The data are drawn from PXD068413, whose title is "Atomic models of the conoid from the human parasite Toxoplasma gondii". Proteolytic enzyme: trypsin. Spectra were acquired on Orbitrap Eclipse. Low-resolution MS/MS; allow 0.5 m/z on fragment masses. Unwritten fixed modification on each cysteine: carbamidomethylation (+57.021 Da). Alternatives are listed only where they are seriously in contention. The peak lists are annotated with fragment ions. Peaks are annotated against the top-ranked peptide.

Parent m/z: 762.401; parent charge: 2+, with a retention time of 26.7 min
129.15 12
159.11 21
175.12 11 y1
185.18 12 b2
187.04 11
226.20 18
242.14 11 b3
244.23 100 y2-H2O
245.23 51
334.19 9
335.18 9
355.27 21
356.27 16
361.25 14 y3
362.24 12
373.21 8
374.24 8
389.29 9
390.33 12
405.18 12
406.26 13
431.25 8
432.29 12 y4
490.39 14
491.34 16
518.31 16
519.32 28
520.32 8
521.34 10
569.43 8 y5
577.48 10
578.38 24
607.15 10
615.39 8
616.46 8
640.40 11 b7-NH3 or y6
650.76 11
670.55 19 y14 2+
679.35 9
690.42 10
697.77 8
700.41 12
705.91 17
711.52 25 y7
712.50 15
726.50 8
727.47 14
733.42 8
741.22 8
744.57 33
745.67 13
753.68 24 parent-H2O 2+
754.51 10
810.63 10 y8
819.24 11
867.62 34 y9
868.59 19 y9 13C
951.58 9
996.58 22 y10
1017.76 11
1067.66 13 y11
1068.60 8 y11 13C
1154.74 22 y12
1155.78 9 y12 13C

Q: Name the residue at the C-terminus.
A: Arginine [R].

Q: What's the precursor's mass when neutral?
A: The value is 1522.787 Da, the product of (m/z − 1.00728) and 2.

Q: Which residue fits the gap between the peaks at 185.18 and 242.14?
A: Subtraction gives 56.96, which matches the residue mass of glycine (G) (57.02).

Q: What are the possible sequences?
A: LAGQSAEGVAAHAVSR - near certain, 99%

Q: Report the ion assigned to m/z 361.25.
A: The ion observed at m/z 361.25 is y3. It represents the last 3 residues (VSR), charge 1+.